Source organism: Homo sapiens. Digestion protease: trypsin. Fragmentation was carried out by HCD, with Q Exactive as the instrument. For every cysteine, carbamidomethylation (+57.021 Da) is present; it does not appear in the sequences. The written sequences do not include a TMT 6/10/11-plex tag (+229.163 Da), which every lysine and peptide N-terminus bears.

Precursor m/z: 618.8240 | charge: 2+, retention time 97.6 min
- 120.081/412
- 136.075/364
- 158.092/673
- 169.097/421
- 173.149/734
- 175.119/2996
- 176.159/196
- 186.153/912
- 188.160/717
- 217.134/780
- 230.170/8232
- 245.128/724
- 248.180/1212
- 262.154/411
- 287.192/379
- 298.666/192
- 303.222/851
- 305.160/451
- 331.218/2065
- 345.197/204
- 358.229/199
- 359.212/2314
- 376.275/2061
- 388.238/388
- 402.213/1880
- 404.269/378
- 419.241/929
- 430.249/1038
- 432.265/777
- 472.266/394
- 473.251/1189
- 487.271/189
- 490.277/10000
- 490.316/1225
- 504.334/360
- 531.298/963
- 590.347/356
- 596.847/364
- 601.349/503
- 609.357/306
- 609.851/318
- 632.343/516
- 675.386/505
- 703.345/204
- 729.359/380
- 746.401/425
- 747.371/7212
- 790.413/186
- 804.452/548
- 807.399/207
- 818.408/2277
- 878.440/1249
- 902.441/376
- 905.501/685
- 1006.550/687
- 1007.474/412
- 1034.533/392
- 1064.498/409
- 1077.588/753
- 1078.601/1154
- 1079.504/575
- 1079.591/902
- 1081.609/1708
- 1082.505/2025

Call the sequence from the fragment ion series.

For precursor m/z 618.8240 and charge 2+: neutral mass 1235.633 Da.

y series (read from the C-terminus; start 19.018, water plus a proton):
y1 175.119: +156.101 = R
y3 419.241: +244.122 = possibly F + P, or L/I + M
y4 490.277: +71.036 = A
y? 807.399: +317.122 = possibly M + W
y? 878.440: +71.041 = A
Remaining mass between the last y ion and MH+: 358.20 = E with the terminal +229.16

b ions read from the N-terminal end; the starting point is a proton (1.007):
b1 359.212: +358.205 = E with the terminal +229.16
b2 430.249: +71.037 = A
b3 531.298: +101.049 = T
b4 632.343: +101.045 = T
b5 747.371: +115.028 = perhaps D
b6 818.408: +71.037 = A
From the end of the b ladder to the whole peptide (MH+, less water): 400.22 = an unassigned stretch

That gives EATT[115.028]A[244.122]R; these steps do not settle the rest.

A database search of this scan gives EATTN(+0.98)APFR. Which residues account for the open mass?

- N(+0.98): calculated 115.027, observed 115.028
- PF: calculated 244.121, observed 244.122
Calculated mass 1235.635 Da; observed 1235.633 Da.

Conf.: firm
Marked peaks:
120.081 imm F
158.092 y1-NH3
169.097 internal-AP
175.119 y1
217.134 internal-PF-CO
230.170 cleaved tag
245.128 internal-PF
305.160 y2-NH3
331.218 a1
359.212 b1
402.213 y3-NH3
419.241 y3
430.249 b2
472.266 y4-H2O
473.251 y4-NH3
490.277 y4
531.298 b3
632.343 b4
729.359 b5-H2O
747.371 b5
790.413 a6
807.399 y7
818.408 b6
878.440 y8